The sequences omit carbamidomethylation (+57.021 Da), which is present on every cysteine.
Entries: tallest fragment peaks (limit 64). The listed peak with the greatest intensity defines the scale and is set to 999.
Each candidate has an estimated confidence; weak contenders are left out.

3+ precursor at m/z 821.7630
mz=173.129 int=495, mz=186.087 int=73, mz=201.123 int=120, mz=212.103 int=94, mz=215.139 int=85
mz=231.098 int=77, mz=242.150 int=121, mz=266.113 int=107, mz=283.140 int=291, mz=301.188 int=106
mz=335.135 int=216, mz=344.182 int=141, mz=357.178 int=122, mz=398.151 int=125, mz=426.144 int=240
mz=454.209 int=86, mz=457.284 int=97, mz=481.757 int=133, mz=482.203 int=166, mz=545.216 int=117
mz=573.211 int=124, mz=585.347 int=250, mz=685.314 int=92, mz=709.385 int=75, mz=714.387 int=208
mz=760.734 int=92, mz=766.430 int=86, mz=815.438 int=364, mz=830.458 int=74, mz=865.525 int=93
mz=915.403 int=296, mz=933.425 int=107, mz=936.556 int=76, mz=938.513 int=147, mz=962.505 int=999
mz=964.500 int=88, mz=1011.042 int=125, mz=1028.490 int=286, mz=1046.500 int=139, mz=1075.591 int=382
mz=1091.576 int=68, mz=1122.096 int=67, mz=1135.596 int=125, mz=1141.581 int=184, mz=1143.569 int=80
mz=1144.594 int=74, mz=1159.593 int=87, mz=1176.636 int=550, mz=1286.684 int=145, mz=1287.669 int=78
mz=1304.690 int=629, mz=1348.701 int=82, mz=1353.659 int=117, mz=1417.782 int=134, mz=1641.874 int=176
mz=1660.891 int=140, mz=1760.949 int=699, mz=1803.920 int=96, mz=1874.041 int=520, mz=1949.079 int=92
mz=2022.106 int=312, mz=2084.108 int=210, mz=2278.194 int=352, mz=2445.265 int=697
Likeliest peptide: unassigned
Measured neutral mass: 2462.267 Da

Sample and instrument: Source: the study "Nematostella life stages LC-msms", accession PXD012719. Taxon: Nematostella vectensis. Protein digestion was performed with trypsin. Data were collected on Q Exactive. Where isotope peaks gave a fragment's charge, it was converted to its singly charged m/z.